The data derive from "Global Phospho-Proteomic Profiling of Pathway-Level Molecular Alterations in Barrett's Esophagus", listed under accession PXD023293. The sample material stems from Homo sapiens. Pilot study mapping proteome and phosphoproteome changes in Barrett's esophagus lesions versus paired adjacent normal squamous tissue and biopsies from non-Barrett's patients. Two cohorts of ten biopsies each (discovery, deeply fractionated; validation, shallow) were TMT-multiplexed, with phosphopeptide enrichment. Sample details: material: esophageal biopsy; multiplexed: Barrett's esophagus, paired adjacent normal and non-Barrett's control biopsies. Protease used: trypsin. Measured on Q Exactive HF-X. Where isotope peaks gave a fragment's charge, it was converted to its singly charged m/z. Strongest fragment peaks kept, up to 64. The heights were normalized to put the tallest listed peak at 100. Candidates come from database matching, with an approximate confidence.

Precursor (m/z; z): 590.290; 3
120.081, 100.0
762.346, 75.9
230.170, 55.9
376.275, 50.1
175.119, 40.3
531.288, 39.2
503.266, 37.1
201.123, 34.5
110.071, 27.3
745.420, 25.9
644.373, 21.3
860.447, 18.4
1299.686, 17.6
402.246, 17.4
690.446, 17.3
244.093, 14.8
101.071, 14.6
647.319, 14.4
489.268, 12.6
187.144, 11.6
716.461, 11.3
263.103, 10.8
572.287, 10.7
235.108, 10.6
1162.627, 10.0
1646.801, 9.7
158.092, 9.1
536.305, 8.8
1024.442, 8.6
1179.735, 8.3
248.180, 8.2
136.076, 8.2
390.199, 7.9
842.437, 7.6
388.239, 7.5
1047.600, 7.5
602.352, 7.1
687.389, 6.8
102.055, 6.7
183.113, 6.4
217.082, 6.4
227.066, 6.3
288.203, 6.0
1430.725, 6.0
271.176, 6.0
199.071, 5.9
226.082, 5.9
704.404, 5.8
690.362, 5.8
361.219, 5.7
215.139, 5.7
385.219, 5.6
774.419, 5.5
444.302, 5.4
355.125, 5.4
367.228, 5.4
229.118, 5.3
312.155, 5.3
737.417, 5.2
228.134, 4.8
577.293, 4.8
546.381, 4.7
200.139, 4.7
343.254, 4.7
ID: (tmt)-GTDSGDFDTLENLR, 0.99
PTMs: a TMT 6/10/11-plex tag on the N-terminus | Elemental formula: C71[13C]4H118N19[15N]O29 | Monoisotopic mass: 1767.8478 Da | Matched intensity: 63% | Cleavages seen: 11 of 13 | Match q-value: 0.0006 | Protein: Mucin-5AC (MUC5AC, P98088) | Protein positions: 1401-1414 | Taxon: Homo sapiens | Neutral mass: 1767.848 Da | Order not shown by the fragments: G1-T2, S4-G5
Annotated peaks: 175.119: y1; 288.203: y2; 402.246: y3; 531.288: y4; 644.373: y5; 745.420: y6; 860.447: y7; 388.239: b2; 503.266: b3; 647.319: b5; 762.346: b6; 1024.442: b8; 158.092: y1-NH3; 271.176: y2-NH3; 385.219: y3-NH3; 842.437: y7-H2O; 572.287: b4-H2O; 187.144: internal TL-CO; 199.071: internal TD-H2O; 200.139: internal NL-CO; 215.139: internal TL; 217.082: internal TD; 226.082: internal EN-H2O; 228.134: internal NL; 235.108: internal DF-CO; 244.093: internal EN; 263.103: internal DF; 102.055: immonium E; 120.081: immonium F; 230.170: cleaved tag